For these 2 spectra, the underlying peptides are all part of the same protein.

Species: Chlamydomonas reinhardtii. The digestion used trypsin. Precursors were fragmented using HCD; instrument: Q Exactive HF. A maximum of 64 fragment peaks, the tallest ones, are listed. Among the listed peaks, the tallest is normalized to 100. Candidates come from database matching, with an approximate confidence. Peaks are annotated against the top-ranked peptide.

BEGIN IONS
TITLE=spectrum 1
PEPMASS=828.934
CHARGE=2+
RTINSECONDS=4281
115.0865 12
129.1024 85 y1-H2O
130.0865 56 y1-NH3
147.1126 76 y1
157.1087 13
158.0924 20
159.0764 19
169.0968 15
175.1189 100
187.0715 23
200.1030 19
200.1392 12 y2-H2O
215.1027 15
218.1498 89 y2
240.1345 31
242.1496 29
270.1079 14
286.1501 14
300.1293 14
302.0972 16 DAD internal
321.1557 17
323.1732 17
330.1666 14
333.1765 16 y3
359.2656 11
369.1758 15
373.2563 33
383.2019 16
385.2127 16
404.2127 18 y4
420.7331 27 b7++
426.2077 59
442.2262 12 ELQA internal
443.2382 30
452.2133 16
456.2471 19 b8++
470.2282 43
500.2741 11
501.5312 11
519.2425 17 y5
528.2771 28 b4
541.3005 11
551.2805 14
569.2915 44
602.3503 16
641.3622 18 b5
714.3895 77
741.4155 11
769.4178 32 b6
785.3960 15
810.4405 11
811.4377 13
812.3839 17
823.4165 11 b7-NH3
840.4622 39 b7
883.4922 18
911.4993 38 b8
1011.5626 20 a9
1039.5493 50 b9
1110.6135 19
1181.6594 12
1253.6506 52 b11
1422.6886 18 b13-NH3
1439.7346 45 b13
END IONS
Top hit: RLEELQAAQVDADAK
P(correct): 99%
Competing matches: none found

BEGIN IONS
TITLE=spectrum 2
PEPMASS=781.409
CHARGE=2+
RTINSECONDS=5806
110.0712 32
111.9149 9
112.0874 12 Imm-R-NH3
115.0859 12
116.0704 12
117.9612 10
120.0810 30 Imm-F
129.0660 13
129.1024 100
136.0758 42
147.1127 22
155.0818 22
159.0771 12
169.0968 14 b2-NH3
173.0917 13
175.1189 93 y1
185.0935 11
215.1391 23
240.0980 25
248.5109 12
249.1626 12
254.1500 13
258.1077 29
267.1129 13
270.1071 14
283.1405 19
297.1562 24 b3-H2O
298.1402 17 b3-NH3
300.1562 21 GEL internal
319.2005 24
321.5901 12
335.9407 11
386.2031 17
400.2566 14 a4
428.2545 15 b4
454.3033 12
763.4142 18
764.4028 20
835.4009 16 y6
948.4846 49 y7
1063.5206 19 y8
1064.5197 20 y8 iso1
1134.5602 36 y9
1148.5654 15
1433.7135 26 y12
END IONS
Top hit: KGELADLQEQFQR
P(correct): 99%
Competing matches: none found

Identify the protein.
Kinesin-like protein FLA10 (FLA10, P46869).

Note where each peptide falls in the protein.
RLEELQAAQVDADAK (550-564), KGELADLQEQFQR (590-602).

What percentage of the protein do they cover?
28 of the 786 residues, or 4%.